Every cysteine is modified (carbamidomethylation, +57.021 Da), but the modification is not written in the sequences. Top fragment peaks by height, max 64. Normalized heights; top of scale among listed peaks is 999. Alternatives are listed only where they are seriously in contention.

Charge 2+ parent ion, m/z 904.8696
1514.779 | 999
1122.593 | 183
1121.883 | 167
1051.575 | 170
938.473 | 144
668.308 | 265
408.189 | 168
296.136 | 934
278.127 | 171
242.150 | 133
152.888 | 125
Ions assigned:
y3 408.189
y5 668.308
b2 242.150
Candidate peptides:
1. IQDM[Oxidation]GCYEGAPYCTK (low, 60%)
Observed mass: 1807.725 Da

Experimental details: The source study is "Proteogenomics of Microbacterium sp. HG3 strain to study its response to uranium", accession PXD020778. The sample comes from Microbacterium sp. Sample conditions: strain: HG3. Protein cleavage by trypsin. Instrument of acquisition: Q Exactive HF.